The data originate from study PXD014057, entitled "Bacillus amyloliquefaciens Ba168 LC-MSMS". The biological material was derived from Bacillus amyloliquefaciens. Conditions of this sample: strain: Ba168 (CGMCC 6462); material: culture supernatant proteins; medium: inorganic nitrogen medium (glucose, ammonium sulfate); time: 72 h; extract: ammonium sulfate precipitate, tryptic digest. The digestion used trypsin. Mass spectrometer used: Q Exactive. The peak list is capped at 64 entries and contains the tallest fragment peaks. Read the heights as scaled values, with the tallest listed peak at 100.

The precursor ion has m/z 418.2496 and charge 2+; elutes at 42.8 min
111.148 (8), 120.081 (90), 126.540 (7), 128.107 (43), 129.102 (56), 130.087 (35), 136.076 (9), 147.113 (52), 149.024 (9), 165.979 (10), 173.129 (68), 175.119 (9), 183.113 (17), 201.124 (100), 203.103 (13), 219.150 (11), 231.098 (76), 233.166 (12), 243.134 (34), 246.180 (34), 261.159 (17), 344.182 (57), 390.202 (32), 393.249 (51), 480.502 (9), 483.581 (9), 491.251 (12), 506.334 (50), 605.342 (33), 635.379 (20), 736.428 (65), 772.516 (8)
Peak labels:
147.11: y1
246.18: y2
393.25: y3
506.33: y4
635.38: y5
736.43: y6
201.12: b2
129.10: y1-H2O
130.09: y1-NH3
183.11: b2-H2O
173.13: a2
203.10: int TE-CO
231.10: int TE
233.17: int LF-CO
243.13: int EL
261.16: int LF
344.18: int TEL
390.20: int ELF
491.25: int TELF
120.08: immonium F
Best hit: VTELFVK
Probability: 0.99
Next best: -
Mods: none
Molecular formula: C40H66N8O11
Calculated monoisotopic mass: 834.4851 Da
Bond coverage: 6 of 6
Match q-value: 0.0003
Source protein: Pyridoxal 5'-phosphate synthase subunit PdxT (pdxT, A0AAP4DK92)
Order taken from the database: none